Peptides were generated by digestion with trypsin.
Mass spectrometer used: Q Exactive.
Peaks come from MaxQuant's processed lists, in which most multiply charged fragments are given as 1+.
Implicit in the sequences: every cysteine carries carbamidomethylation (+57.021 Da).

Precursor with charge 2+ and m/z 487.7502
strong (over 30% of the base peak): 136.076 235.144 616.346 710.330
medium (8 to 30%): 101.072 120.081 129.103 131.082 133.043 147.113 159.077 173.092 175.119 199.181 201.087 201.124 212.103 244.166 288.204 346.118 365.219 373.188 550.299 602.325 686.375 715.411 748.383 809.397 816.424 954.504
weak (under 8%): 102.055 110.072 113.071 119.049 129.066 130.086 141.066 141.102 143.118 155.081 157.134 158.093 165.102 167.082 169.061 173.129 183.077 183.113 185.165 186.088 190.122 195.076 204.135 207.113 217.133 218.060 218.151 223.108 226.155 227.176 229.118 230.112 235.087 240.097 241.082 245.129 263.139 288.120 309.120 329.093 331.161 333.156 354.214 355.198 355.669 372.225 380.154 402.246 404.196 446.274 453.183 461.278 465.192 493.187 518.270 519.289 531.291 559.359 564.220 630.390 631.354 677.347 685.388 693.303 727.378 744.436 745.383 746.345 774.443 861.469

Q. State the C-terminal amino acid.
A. Lysine, i.e. K.

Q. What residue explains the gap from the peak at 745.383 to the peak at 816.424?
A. The distance between the peaks is 71.041, which fits the residue mass of alanine (A), 71.037.

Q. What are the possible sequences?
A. ASAEPFQPK
Probability: 99%

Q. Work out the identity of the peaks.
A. 147.11 y1 +K, 244.17 y2 +P, 372.23 y3 +Q, 519.29 y4 +F, 616.35 y5 +P, 745.38 y6 +E, 816.42 y7 +A, 159.08 b2 +AS, 230.11 b3 +A, 129.10 y1-H2O, 130.09 y1-NH3, 226.16 y2-H2O, 354.21 y3-H2O, 355.20 y3-NH3, 727.38 y6-H2O, 141.07 b2-H2O, 212.10 b3-H2O, 131.08 a2, 288.12 int SAE, 373.19 int PFQ, 101.07 immonium Q, 102.06 immonium E, 120.08 immonium F

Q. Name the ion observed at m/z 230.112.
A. The peak at m/z 230.112 is the ion b3, which here means the first 3 residues (ASA), charge 1+.

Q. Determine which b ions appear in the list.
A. b2 and b3.